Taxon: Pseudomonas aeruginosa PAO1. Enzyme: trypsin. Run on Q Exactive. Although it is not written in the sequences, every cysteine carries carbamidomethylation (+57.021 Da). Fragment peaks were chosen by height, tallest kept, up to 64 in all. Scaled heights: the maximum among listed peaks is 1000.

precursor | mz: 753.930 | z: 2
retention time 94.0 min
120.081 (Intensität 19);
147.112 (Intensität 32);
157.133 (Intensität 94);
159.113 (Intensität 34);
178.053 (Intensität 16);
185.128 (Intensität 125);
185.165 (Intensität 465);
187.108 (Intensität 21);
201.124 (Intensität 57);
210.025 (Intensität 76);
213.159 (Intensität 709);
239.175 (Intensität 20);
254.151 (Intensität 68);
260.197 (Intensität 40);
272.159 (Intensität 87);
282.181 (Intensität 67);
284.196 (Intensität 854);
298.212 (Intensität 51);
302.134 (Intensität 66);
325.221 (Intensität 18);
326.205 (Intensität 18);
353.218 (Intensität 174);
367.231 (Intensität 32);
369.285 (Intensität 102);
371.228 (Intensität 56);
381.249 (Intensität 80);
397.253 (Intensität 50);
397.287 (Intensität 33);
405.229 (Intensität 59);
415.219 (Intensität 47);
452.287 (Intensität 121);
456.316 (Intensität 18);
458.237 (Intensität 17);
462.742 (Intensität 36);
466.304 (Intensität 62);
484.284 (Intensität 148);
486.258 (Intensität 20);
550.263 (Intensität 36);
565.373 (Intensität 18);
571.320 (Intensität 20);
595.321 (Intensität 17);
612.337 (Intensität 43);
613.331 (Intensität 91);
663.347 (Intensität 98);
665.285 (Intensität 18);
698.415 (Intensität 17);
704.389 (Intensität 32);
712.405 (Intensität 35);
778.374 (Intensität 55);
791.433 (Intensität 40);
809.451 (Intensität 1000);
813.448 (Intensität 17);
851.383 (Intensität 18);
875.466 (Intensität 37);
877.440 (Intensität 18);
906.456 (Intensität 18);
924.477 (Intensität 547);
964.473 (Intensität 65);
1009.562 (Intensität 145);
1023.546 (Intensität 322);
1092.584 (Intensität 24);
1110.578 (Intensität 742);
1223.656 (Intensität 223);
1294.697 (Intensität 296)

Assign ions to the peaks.
147.112 (y1) | 260.197 (y2) | 397.253 (y3) | 484.284 (y4) | 613.331 (y5) | 712.405 (y6) | 809.451 (y7) | 405.229 (y7++) | 924.477 (y8) | 462.742 (y8++) | 1023.546 (y9) | 1110.578 (y10) | 1223.656 (y11) | 612.337 (y11++) | 1294.697 (y12) | 704.389 (y13++) | 213.159 (b2) | 284.196 (b3) | 698.415 (b7) | 595.321 (y5-H2O) | 791.433 (y7-H2O) | 466.304 (b5-H2O) | 565.373 (b6-H2O) | 1092.584 (b11-H2O) | 185.165 (a2) | 157.133 (int. LA-CO) | 159.113 (int. SV-CO) | 185.128 (int. LA) | 187.108 (int. SV) | 201.124 (int. LS) | 254.151 (int. ALS-H2O) | 272.159 (int. ALS) | 298.212 (int. LAL) | 302.134 (int. SVD) | 371.228 (int. ALSV) | 415.219 (int. LSVD) | 550.263 (int. PVESH) | 663.347 (int. PVESHL)

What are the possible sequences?
VLALSVDPVESHLK - confident, 99%

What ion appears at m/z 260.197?
You are looking at y2 at m/z 260.197, which corresponds to the last 2 residues (LK), charge 1+.

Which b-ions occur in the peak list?
b2, b3 and b7.